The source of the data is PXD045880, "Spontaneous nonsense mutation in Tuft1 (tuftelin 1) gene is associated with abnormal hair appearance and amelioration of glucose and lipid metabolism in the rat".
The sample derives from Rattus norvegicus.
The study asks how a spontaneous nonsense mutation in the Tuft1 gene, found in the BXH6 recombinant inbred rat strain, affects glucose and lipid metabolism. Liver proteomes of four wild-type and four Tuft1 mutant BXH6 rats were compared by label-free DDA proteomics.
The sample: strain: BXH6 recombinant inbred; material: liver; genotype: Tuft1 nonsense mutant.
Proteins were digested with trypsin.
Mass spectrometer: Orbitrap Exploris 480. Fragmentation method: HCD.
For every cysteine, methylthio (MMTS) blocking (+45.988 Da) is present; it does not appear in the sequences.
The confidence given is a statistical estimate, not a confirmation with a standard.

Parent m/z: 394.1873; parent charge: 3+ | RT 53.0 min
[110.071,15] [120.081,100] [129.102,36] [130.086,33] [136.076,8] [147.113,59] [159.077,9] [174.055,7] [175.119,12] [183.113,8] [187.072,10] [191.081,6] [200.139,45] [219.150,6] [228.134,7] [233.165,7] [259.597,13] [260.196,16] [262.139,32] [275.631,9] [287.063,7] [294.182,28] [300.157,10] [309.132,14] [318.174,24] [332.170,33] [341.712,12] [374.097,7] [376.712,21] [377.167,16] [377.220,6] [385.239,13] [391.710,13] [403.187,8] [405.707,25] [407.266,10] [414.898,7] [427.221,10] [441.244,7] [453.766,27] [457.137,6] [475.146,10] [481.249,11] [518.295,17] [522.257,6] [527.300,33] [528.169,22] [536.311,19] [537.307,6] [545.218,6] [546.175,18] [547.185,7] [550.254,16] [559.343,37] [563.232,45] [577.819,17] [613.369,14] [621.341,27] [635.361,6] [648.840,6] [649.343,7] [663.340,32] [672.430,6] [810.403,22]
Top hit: SCHTAVELFK
Est. probability: 99%
Runners-up: none in contention
PTMs: only the fixed ones | Calculated monoisotopic mass: 1179.5417 Da | Error: -1.3 ppm | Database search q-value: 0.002 | Precursor neutral mass: 1179.540 Da
Peak identities:
* 110.07 = imm(H)
* 120.08 = imm(F)
* 129.10 = y1-H2O
* 130.09 = y1-NH3
* 147.11 = y1
* 294.18 = y2
* 300.16 = AVE internal
* 374.10 = b3
* 407.27 = y3
* 457.14 = b4-H2O
* 475.15 = b4
* 518.30 = y4-H2O
* 528.17 = b5-H2O
* 536.31 = y4
* 546.18 = b5